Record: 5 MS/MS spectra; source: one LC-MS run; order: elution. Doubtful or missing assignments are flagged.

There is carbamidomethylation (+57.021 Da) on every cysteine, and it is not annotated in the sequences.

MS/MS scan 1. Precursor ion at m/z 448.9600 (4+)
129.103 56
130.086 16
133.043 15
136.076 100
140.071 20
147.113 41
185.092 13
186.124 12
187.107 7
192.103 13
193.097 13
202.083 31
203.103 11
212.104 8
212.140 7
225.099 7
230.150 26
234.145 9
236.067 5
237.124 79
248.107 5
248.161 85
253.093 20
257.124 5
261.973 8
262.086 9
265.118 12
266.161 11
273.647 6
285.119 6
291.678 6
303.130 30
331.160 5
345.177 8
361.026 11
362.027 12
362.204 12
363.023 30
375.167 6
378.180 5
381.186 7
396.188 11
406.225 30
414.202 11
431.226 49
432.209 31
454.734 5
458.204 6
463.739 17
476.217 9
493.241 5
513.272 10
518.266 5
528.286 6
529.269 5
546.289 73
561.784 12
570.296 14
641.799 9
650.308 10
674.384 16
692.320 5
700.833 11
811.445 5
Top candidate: QTYTCNVN(deam)HKPSNTK
Probability correct: 0.90
Modified residues: deamidation on N8 | Theoretical neutral mass: 1791.8210 Da | Protein match: Immunoglobulin heavy constant gamma 3 (IGHG3, P01860)
What each peak is: 147.113: y1, 248.161: y2, 362.204: y3, 546.289: y5, 273.647: y5^2, 674.384: y6, 811.445: y7, 406.225: y7^2, 463.739: y8^2, 513.272: y9^2, 570.296: y10^2, 650.308: y11^2, 700.833: y12^2, 129.103: y1-H2O, 130.086: y1-NH3, 230.150: y2-H2O, 345.177: y3-NH3, 431.226: y4-H2O, 432.209: y4-NH3, 454.734: y8-H2O^2, 561.784: y10-NH3^2, 641.799: y11-NH3^2, 692.320: y12-NH3^2, 212.104: b2-H2O, 375.167: b3-H2O, 476.217: b4-H2O, 185.092: int. PS, 202.083: int. SN, 225.099: int. N(deam)H-CO, 237.124: int. TY-CO, 253.093: int. N(deam)H, 262.086: int. TC, 265.118: int. TY, 266.161: int. HK, 285.119: int. SNT-H2O, 303.130: int. SNT, 381.186: int. N(deam)HK, 133.043: C(cam) immonium, 136.076: Y immonium

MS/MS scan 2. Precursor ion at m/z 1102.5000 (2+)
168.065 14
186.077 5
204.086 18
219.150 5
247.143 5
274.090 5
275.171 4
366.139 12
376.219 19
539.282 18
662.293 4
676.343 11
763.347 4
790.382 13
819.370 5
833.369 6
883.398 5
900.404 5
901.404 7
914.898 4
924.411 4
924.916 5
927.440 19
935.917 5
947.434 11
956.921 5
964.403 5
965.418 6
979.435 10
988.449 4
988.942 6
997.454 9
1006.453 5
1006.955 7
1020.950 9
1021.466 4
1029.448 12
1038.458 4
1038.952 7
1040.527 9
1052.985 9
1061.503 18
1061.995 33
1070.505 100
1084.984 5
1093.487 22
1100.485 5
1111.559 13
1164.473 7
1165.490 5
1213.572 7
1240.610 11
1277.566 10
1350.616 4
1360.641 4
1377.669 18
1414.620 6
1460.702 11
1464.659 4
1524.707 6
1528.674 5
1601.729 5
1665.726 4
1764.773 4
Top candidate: VFSCSVM(ox)HEALHNHYTQK
Probability correct: 0.99
Modified residues: oxidation on M7 | Theoretical neutral mass: 2202.9939 Da
What each peak is: 275.171: y2, 376.219: y3, 539.282: y4, 676.343: y5, 790.382: y6, 927.440: y7, 1040.527: y8, 1111.559: y9, 1240.610: y10, 1377.669: y11, 1524.707: y12, 935.917: y15^2, 979.435: y16^2, 1052.985: y17^2, 247.143: b2, 964.403: b8, 1164.473: b10, 1277.566: b11, 1414.620: b12, 1528.674: b13, 1665.726: b14, 833.369: b14^2, 914.898: b15^2, 965.418: b16^2, 1029.448: b17^2, 1360.641: y11-NH3, 1460.702: y12-CH4SO, 947.434: y16-CH4SO^2, 662.293: b6-H2O, 763.347: b7-CH4SO, 900.404: b8-CH4SO, 1100.485: b10-CH4SO, 1213.572: b11-CH4SO, 1350.616: b12-CH4SO, 1464.659: b13-CH4SO, 1601.729: b14-CH4SO, 956.921: b16-NH3^2, 1020.950: b17-NH3^2, 219.150: a2, 1070.505: precursor-CH4SO^2, 1093.487: precursor-H2O^2

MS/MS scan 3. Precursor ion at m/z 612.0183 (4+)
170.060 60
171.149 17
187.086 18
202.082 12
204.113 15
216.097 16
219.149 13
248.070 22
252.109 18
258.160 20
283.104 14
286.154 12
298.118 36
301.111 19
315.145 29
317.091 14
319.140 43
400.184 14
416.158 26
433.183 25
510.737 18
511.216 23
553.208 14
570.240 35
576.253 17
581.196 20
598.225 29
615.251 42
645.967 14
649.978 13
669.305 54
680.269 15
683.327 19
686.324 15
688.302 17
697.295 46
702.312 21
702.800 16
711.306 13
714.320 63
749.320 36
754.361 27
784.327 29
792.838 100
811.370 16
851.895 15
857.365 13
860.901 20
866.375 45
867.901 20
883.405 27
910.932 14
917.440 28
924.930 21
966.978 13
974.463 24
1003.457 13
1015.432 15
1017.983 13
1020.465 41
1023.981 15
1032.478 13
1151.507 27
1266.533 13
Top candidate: WQQ(deam)GNVFSCSVMHEALHNHY
Probability correct: 0.50
Other candidates: WQQGN(deam)VFSCSVMHEALHNHY, probability 0.45
Positional isomers that this scan does not fully resolve.
What each peak is for the leading candidate: 319.140: y2, 433.183: y3, 570.240: y4, 683.327: y5, 754.361: y6, 883.405: y7, 1020.465: y8, 510.737: y8^2, 1151.507: y9, 576.253: y9^2, 669.305: y11^2, 749.320: y12^2, 792.838: y13^2, 866.375: y14^2, 315.145: b2, 615.251: b5, 714.320: b6, 416.158: y3-NH3, 784.327: y13-NH3^2, 857.365: y14-H2O^2, 298.118: b2-NH3, 598.225: b5-NH3, 697.295: b6-NH3, 686.324: a6, 248.070: int. SC, 252.109: int. HN, 400.184: int. Q(deam)GNV

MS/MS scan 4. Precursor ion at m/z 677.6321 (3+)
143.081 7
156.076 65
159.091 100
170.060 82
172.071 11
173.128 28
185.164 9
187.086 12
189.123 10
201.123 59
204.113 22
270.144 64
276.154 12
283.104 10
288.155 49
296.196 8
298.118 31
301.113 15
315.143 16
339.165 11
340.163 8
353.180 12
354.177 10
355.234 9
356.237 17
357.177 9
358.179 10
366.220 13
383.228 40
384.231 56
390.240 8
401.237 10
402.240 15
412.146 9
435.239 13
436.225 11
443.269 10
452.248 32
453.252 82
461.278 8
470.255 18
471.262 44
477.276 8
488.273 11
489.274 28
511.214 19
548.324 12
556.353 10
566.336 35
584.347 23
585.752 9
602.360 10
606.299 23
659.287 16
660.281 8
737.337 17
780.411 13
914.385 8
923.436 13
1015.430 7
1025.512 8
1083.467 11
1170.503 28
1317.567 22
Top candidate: WQQGN(deam)VFSCSVMHEALH
Probability correct: 0.60
Other candidates: WQQ(deam)GNVFSCSVMHEALH, probability 0.35
Positional isomers that this scan does not fully resolve.
What each peak is for the leading candidate: 156.076: y1, 606.299: y5, 737.337: y6, 923.436: y8, 1083.467: y9, 1170.503: y10, 585.752: y10^2, 1317.567: y11, 659.287: y11^2, 315.143: b2, 914.385: y16-NH3^2, 298.118: b2-NH3, 301.113: int. QGN(deam), 159.091: W immonium

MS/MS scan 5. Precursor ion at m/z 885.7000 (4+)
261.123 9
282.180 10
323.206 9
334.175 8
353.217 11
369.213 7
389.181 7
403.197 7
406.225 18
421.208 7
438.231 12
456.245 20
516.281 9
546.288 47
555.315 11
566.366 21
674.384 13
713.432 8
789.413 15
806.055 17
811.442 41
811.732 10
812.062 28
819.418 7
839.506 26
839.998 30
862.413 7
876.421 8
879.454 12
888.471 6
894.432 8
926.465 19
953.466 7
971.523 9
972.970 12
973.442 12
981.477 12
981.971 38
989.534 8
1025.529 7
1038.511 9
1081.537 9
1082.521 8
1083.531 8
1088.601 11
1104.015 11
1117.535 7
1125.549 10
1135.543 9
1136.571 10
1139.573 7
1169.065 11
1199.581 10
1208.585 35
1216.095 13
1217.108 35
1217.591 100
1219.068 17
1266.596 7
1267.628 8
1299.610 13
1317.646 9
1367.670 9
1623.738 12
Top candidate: GLYSLSSVVTVPSSSLGTQTYICNVN(deam)HKPSNTK
Probability correct: 0.99
Modified residues: deamidation on N26 | Theoretical neutral mass: 3538.7614 Da
What each peak is: 546.288: y5, 674.384: y6, 811.442: y7, 406.225: y7^2, 926.465: y8, 1025.529: y9, 1139.573: y10, 1299.610: y11, 953.466: y16^2, 981.971: y17^2, 1038.511: y18^2, 1125.549: y20^2, 1169.065: y21^2, 1217.591: y22^2, 812.062: y22^3, 1317.646: y24^2, 334.175: b3, 421.208: b4, 894.432: y15-NH3^2, 972.970: y17-H2O^2, 1208.585: y22-H2O^2, 403.197: b4-H2O, 516.281: b5-H2O, 789.413: b8-H2O, 888.471: b9-H2O, 989.534: b10-H2O, 1088.601: b11-H2O

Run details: Sample species: Homo sapiens. The sample: material: serum antibodies; clinical group: pemphigus; extract: desmoglein affinity-purified (bound) fraction; method: LC-MS/MS, Q Exactive Plus. The fragmentation method was HCD.